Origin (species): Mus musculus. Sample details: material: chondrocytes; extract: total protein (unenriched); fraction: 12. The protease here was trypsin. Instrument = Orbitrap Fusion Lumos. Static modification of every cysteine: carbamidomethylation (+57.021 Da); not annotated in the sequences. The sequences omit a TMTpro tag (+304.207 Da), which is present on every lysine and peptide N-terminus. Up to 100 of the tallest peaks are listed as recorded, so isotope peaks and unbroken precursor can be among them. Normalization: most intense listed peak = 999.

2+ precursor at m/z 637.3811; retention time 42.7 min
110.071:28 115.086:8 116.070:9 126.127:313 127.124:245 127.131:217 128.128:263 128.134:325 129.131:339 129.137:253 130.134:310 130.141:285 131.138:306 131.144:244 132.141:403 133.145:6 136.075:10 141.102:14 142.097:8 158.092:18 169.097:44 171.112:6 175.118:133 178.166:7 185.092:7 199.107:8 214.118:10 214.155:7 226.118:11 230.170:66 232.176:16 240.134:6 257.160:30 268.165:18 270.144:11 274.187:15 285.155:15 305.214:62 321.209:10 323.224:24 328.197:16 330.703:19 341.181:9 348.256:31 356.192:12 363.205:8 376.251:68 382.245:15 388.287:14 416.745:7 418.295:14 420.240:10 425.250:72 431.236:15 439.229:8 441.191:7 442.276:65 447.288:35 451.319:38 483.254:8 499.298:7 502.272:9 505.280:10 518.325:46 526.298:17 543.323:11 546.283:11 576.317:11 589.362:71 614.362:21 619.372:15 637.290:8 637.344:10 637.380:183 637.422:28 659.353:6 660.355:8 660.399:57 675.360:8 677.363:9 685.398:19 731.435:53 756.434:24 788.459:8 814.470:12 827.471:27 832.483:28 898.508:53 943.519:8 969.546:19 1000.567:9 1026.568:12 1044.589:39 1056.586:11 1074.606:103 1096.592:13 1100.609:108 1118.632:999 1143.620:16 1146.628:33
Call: AAAAAATPAVR [99%]
Modifications: only the fixed ones
Monoisotopic mass: 1272.7475 Da
Matched intensity: 71%
Backbone bonds with an ion: 9 of 10
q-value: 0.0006
From protein: Polyadenylate-binding protein 1 (Pabpc1, P29341)
Taxon: Mus musculus
Peptide ends: one end was not made by the enzyme
Order not shown by the fragments: P8-A9
Explained peaks:
reporter 126.127
reporter 127.124
reporter 127.131
reporter 128.128
reporter 128.134
reporter 129.131
reporter 129.137
reporter 130.134
reporter 130.141
reporter 131.138
reporter 131.144
reporter 132.141
reporter 133.145
y1-17 158.092
y1 175.118
int AAA 214.118
y2-17 257.160
int PAV 268.165
int ATP 270.144
y2 274.187
int AAAA 285.155
tag ion 305.214
y3-17 328.197
int AATP 341.181
a1 348.256
b1 376.251
y4-17 425.250
y4 442.276
b2 447.288
b3 518.325
y5-17 526.298
y5 543.323
b4 589.362
y6 614.362
prec^2+ 637.380
b5 660.399
y7 685.398
b6 731.435
y8 756.434
b7-18 814.470
y9 827.471
b7 832.483
y10 898.508
b9 1000.567